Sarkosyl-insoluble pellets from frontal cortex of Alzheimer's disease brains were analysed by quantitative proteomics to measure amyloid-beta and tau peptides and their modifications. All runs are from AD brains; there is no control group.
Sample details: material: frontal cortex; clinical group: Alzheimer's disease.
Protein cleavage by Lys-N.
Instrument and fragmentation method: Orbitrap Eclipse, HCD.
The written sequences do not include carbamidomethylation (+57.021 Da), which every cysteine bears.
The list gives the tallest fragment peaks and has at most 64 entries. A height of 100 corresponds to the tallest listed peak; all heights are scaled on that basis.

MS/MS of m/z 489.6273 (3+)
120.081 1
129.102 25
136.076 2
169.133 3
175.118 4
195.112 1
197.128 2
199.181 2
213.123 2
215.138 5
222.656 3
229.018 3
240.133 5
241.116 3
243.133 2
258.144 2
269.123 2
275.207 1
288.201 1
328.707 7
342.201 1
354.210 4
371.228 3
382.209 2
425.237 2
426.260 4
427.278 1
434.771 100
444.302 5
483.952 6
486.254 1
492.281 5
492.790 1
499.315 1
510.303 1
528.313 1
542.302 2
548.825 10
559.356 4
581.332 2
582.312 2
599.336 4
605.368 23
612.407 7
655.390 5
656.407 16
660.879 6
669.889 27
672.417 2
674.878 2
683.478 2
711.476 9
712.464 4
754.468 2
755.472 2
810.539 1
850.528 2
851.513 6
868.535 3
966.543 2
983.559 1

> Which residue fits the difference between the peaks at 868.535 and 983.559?
The difference is 115.024, which corresponds to aspartate (D), residue mass 115.027.

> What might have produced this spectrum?
KEIIDPVLDRIR (confident)

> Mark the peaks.
ion	m/z
y1	175.118
y2	288.201
y3	444.302
y3^2+	222.656
y5	672.417
y7	868.535
y7^2+	434.771
y8	983.559
y8^2+	492.281
y9^2+	548.825
y10^2+	605.368
y11^2+	669.889
b2	258.144
b3	371.228
b5	599.336
y3-NH3	427.278
y4-NH3	542.302
y5-NH3	655.390
y7-H2O	850.528
y7-NH3	851.513
y7-NH3^2+	426.260
y11-H2O^2+	660.879
b2-H2O	240.133
b2-NH3	241.116
b5-H2O	581.332
b5-NH3	582.312
parent-NH3^3+	483.952
int PV-CO	169.133
int PV	197.128
int EI-CO	215.138
int EI	243.133
int IID	342.201
int IDPV	425.237
Probably co-isolated: KLGLSLVVPGGGIKK/3 at m/z 489.32, with y2 275.207, y6 559.356, b6 612.407, y7 656.407, b7 711.476, y8 755.472, b8 810.539